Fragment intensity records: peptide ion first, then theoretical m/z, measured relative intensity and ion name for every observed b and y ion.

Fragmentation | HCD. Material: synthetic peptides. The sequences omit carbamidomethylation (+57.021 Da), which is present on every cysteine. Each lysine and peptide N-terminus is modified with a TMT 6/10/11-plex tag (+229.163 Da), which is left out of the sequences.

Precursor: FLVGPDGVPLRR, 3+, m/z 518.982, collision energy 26
175.119=90 [y1]
271.182=230 [y4++]
320.716=10 [y5++]
349.227=999 [y6++]
377.239=20 [b1]
455.267=30 [y8++]
483.778=40 [y9++]
490.323=60 [b2]
533.312=20 [y10++]
541.357=270 [y4]
589.391=150 [b3]
589.854=30 [y11++]
646.413=110 [b4]
690.914=120 [b11++]
697.447=10 [y6]
858.492=400 [b6]
915.514=150 [b7]
1014.582=60 [b8]

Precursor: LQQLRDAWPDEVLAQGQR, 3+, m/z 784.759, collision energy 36
175.119=809 [y1]
303.178=51 [y2]
343.254=519 [b1]
360.199=114 [y3]
434.782=114 [b5++]
471.313=228 [b2]
488.258=114 [y4]
492.295=632 [b6++]
527.814=177 [b7++]
559.295=240 [y5]
599.371=228 [b3]
620.854=367 [b8++]
672.379=392 [y6]
712.456=126 [b4]
726.893=873 [b10++]
771.447=316 [y7]
791.415=594 [b11++]
840.949=405 [b12++]
897.491=278 [b13++]
900.490=771 [y8]
933.010=177 [b14++]
997.039=139 [b15++]
1015.517=215 [y9]
1025.550=89 [b16++]
1089.579=190 [b17++]
1112.569=999 [y10]
1240.700=164 [b8]
1298.649=164 [y11]
1369.686=177 [y12]
1484.713=63 [y13]

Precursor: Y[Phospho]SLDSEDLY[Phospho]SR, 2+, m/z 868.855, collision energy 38
175.119=450 [y1]
262.151=190 [y2]
473.200=360 [b1]
505.181=160 [y3]
560.232=260 [b2]
618.265=999 [y4]
673.316=180 [b3]
733.292=240 [y5]
788.343=859 [b4]
862.334=40 [y6]
875.375=90 [b5]
949.366=609 [y7]
1004.418=110 [b6]
1064.393=120 [y8]
1119.444=569 [b7]
1177.477=50 [y9]
1232.529=100 [b8]
1264.509=110 [y10]
1475.558=20 [b9]
1562.590=50 [b10]

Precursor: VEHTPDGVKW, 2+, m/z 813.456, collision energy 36
329.239=270 [b1]
458.281=549 [b2]
562.355=290 [y2]
595.340=430 [b3]
696.388=370 [b4]
711.411=200 [b9++]
718.445=759 [y4]
833.472=80 [y5]
908.468=430 [b6]
930.525=999 [y6]
1031.572=280 [y7]
1168.631=180 [y8]
1297.674=130 [y9]

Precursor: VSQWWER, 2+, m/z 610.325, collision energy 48
175.119=999 [y1]
304.162=110 [y2]
329.239=470 [b1]
416.271=490 [b2]
490.241=70 [y3]
544.329=819 [b3]
676.320=70 [y4]
730.409=180 [b4]
891.411=90 [y6]

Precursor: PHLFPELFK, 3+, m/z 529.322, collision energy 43
232.645=280 [b2++]
262.176=10 [y2++]
289.187=170 [b3++]
327.223=10 [b1]
362.721=50 [b4++]
376.276=380 [y1]
431.765=30 [y5++]
464.282=999 [b2]
523.344=410 [y2]
577.366=330 [b3]
636.428=230 [y3]
724.434=110 [b4]
765.471=100 [y4]
862.524=80 [y5]
950.530=10 [b6]

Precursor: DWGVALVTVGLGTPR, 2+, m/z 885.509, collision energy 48
175.119=210 [y1]
272.172=260 [y2]
345.197=999 [b1]
373.219=20 [y3]
430.241=30 [y4]
531.276=170 [b2]
543.325=20 [y5]
588.298=490 [b3]
600.346=50 [y6]
687.366=350 [b4]
699.415=30 [y7]
758.403=470 [b5]
800.462=30 [y8]
871.488=180 [b6]
899.531=20 [y9]
970.556=40 [b7]
1012.615=20 [y10]
1071.604=20 [b8]
1083.652=20 [y11]
1239.742=10 [y13]
1425.821=20 [y14]